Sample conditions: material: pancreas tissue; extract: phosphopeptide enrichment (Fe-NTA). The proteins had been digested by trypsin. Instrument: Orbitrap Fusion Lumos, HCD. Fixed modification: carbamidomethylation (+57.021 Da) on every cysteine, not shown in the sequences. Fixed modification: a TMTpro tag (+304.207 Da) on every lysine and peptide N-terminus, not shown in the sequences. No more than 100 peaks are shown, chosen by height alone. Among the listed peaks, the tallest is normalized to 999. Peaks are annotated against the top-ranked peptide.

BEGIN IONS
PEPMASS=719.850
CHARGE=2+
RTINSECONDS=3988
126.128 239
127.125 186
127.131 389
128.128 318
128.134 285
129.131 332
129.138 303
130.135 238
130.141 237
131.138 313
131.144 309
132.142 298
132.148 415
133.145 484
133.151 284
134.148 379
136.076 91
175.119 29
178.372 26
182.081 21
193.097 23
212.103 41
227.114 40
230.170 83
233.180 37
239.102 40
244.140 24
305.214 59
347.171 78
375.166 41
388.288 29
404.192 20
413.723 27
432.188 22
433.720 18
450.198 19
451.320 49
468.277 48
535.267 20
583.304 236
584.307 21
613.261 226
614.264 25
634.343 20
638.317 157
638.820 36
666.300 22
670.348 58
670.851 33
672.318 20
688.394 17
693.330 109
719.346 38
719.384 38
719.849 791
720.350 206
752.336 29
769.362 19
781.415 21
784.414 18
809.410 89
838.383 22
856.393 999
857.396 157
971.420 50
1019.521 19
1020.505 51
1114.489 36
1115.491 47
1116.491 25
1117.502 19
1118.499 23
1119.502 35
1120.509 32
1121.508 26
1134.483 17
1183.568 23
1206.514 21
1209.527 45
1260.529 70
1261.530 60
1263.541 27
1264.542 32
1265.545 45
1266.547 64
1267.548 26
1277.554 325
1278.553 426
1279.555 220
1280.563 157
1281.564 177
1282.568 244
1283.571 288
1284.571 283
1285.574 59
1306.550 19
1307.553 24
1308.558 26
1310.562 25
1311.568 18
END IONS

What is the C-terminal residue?
Tyrosine, i.e. Y.

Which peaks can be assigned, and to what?
126.128 -> reporter, 127.125 -> reporter, 127.131 -> reporter, 128.128 -> reporter, 128.134 -> reporter, 129.131 -> reporter, 129.138 -> reporter, 130.135 -> reporter, 130.141 -> reporter, 131.138 -> reporter, 131.144 -> reporter, 132.142 -> reporter, 132.148 -> reporter, 133.145 -> reporter, 133.151 -> reporter, 134.148 -> reporter, 136.076 -> Y immonium, 182.081 -> y1, 212.103 -> internal-PGG, 239.102 -> y2, 305.214 -> intact tag, 375.166 -> internal-PGGY, 432.188 -> internal-PGGYG, 468.277 -> b1, 583.304 -> b2, 584.307 -> b2 M+1, 613.261 -> y6, 614.264 -> y6 M+1, 719.849 -> parent++, 720.350 -> parent++ M+1, 752.336 -> y7-NH3, 769.362 -> y7, 809.410 -> b4-NH3, 838.383 -> y8-H2O, 856.393 -> y8, 857.396 -> y8 M+1, 971.420 -> y9, 1019.521 -> b7-H2O, 1020.505 -> b7-NH3, 1183.568 -> b8-NH3

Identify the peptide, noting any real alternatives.
YDSRPGGYGY - firm